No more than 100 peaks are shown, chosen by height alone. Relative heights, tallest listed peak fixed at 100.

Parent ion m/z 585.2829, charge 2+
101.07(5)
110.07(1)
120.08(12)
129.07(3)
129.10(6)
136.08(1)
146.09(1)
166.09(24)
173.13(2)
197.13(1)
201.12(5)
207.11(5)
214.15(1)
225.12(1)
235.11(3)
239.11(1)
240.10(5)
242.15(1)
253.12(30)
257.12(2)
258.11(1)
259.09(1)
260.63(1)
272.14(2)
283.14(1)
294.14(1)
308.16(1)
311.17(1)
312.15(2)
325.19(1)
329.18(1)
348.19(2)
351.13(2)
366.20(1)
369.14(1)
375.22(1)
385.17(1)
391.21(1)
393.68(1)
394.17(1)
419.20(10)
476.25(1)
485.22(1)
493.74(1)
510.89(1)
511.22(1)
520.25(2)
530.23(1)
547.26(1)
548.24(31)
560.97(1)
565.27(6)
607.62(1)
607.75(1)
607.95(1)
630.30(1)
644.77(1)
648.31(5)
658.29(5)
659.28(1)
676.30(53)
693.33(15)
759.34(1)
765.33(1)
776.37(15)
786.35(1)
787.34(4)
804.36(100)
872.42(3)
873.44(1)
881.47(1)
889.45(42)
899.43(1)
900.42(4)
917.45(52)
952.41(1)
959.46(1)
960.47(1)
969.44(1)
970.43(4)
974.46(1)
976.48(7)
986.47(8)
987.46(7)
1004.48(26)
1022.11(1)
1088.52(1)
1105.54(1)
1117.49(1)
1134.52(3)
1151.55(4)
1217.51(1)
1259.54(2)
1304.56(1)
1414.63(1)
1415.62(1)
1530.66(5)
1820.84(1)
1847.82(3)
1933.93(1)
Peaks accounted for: y_1 (166.09), y_2 (253.12), y_3 (366.20), b_2 (272.14), b_3 (419.20), b_4 (548.24), b_5 (676.30), b_6 (804.36), b_7 (917.45), b_8 (1004.48), y_2-H2O (235.11), y_3-H2O (348.19), y_4-H2O (476.25), b_4-H2O (530.23), b_5-H2O (658.29), b_5-NH3 (659.28), b_6-H2O (786.35), b_6-NH3 (787.34), b_6-H2O++ (393.68), b_6-NH3++ (394.17), b_7-H2O (899.43), b_7-NH3 (900.42), b_8-H2O (986.47), b_8-H2O++ (493.74), a_3 (391.21), a_4 (520.25), a_5 (648.31), a_6 (776.37), a_7 (889.45), a_8 (976.48), internal LS-CO (173.13), internal LS (201.12), internal QL-CO (214.15), internal EQ-H2O (240.10), internal QL (242.15), internal QQ (257.12), internal EQ (258.11), internal QLS-H2O (311.17), internal QLS (329.18), immonium Q (101.07), immonium F (120.08)
Interpretation: RDFEQQLSF
Conf.: 99%
Modifications: none
Formula: C52H76N14O17
Theoretical neutral mass: 1168.5513 Da
Error: -0.0 ppm
Share of listed intensity explained: 82%
Protein match: VPS35 endosomal protein-sorting factor-like (VPS35L, Q7Z3J2)
Location: 648-656
Residues the ladder does not order: R1-D2

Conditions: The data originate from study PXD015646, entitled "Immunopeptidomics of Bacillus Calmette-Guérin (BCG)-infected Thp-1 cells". Prep note: protease digestion skipped. Run on Orbitrap Fusion Lumos.